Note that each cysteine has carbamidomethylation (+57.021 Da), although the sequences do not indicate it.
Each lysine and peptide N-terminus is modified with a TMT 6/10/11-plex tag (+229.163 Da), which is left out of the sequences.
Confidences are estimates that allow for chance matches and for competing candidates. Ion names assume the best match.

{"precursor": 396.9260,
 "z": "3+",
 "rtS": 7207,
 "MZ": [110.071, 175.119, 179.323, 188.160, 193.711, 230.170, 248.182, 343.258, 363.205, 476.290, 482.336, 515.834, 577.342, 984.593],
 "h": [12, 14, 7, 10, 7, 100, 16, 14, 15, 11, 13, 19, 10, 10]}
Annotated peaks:
175.119	y1 +R
363.205	y3 +TS
476.290	y4 +L
577.342	y5 +T
343.258	b1 +I
482.336	b2-NH3
230.170	tag ion
Best hit: IRITLTSR
Assignment confidence: 99%
Close rivals: none found
Error: +0.7 ppm
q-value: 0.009
Organism: Mus musculus
Neutral mass: 1187.756 Da
Order taken from the database: R2-I3, T6-S7

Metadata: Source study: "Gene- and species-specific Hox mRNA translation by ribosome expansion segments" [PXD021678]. Sample from Mus musculus. The study asks how a stem-loop in the 5' UTR of mouse Hoxa9 mRNA recruits ribosomes through rRNA expansion segment ES9S. RNA-protein complexes were pulled down with 4xS1m-aptamer fusion RNAs (Hoxa9 elements P3 and P4 in C3H/10T1/2 cell lysate; Hoxa9 IRES180 and an unrelated viral IRES in E11.5 embryo lysate) against an aptamer-only control, and quantified by TMT 6plex. 4xS1m aptamer RNA affinity pulldown from cryomilled lysates, RNase A elution, reduction/alkylation, trypsin digestion, C18 desalting, TMT 6plex labelling; nano-UPLC C18 180 min gradient, Orbitrap Elite data-dependent top-15 HCD. Sample details: strain: FVB; material: embryo lysate; time: embryonic day 11.5; extract: 4xS1m aptamer RNA pulldown, RNase A eluate. Protease for the digest: trypsin. Spectra from LTQ Orbitrap Elite, fragmentation method HCD.